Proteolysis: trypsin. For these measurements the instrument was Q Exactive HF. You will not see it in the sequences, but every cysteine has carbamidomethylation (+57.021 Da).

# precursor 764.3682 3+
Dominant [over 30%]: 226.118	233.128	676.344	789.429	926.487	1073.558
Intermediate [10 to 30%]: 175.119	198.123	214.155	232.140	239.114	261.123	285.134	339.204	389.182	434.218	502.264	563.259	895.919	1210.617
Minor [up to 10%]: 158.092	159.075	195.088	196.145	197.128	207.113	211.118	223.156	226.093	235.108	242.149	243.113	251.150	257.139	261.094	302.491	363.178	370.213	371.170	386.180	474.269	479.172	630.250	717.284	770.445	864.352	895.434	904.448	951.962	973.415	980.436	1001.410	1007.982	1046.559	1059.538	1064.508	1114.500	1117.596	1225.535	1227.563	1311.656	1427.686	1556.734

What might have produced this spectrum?
YPQISFEDTHFHLIEAMGR
Match probability: 99%

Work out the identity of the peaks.
226.118 [PQ internal]; 926.487 [y8]; 789.429 [y7]; 676.344 [y6]; 1073.558 [y9]; 233.128 [a2]; 434.218 [y4]; 261.123 [b2]; 389.182 [b3]; 563.259 [y5]; 339.204 [PQI internal]; 175.119 [y1]; 198.123 [PQ-CO internal]; 285.134 [HF internal]; 214.155 [QI-CO internal]; 239.114 [TH internal]; 232.140 [y2]; 1210.617 [y10]; 502.264 [b4]; 474.269 [a4]; 951.962 [y16(2+)]; 363.178 [y3]; 207.113 [SF-CO internal]; 371.170 [b3-H2O]; 251.150 [HL internal]; 242.149 [QI internal]; 235.108 [SF internal]; 1311.656 [y11]; 211.118 [TH-CO internal]; 386.180 [THF internal]; 158.092 [y1-NH3]; 243.113 [b2-H2O]; 257.139 [HF-CO internal]; 1064.508 [y18(2+)]; 980.436 [b8]; 223.156 [HL-CO internal]